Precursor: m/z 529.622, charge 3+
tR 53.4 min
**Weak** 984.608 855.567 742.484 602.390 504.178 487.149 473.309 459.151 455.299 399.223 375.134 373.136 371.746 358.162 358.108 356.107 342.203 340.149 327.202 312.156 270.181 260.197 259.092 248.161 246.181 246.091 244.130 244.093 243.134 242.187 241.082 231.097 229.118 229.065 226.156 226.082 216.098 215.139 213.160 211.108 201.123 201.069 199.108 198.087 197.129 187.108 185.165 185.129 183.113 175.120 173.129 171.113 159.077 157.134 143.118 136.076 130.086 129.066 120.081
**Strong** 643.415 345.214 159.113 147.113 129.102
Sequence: MNEEVEIVGIKPTK (prob. 0.99)
Formula: C69H119N17O23S; Calculated mass: 1585.8385 Da; Share of listed intensity explained: 54%; Bond coverage: 11 of 13; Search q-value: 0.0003; Organism: Treponema denticola; Order not shown by the fragments: M1-N2, G9-I10
Peak annotations: 129.102 is y1-H2O; 130.086 is y1-NH3; 147.113 is y1; 229.065 is b2-NH3; 246.091 is b2; 248.161 is y2; 270.181 is int. IVG; 327.202 is y3-H2O; 340.149 is int. EEV-H2O; 342.203 is int. VEI; 345.214 is y3; 358.108 is b3-NH3; 358.162 is int. EEV; 371.746 is y7^2; 373.136 is int. NEE; 375.134 is b3; 399.223 is int. EIVG; 455.299 is y4-H2O; 473.309 is y4; 487.149 is b4-NH3; 504.178 is b4; 643.415 is y6; 742.484 is y7; 855.567 is y8; 984.608 is y9

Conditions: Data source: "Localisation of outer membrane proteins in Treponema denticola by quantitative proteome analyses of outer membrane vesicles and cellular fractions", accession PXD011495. This sample is of Treponema denticola ATCC 35405 origin. The protease here was trypsin. Recorded with HCD fragmentation (instrument: Q Exactive).